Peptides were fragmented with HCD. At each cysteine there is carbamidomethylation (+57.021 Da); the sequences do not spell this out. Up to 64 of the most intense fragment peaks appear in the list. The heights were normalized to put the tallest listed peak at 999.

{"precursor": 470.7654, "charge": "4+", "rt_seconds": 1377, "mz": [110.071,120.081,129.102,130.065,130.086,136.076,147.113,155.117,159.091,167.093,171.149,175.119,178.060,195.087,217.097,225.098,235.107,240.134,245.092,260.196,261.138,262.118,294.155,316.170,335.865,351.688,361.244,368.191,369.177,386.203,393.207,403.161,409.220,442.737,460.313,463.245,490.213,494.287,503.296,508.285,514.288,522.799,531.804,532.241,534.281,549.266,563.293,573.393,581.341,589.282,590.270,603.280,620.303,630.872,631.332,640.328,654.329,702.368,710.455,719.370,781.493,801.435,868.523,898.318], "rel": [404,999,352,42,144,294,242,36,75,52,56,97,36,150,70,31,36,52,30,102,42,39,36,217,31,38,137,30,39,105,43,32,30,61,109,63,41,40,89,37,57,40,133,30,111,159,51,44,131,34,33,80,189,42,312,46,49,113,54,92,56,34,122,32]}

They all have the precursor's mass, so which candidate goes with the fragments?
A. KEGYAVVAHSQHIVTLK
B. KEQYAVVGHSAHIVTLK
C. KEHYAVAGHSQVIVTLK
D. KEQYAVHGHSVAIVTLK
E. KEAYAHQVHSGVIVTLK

Final answer: B, KEQYAVVGHSAHIVTLK. Matches (b and y ions) = 9 for A, 18 for B, 6 for C, 12 for D and 7 for E.

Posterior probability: 0.99
Annotation:
  110.071 H immonium
  129.102 y(1)-H2O
  130.086 y(1)-NH3
  136.076 Y immonium
  147.113 y(1)
  167.093 GH-CO internal
  195.087 GH internal
  225.098 HS internal
  235.107 YA internal
  240.134 b(2)-H2O
  260.196 y(2)
  294.155 VGH internal
  335.865 y(9)+++
  361.244 y(3)
  368.191 b(3)-H2O
  369.177 b(3)-NH3
  386.203 b(3)
  409.220 SAHI internal
  460.313 y(4)
  494.287 y(9)-H2O++
  503.296 y(9)++
  522.799 y(10)-H2O++
  531.804 y(10)++
  532.241 b(4)-NH3
  549.266 b(4)
  573.393 y(5)
  581.341 y(11)++
  603.280 b(5)-NH3
  620.303 b(5)
  630.872 y(12)++
  654.329 b(12)++
  710.455 y(6)
  719.370 b(6)
  781.493 y(7)
  868.523 y(8)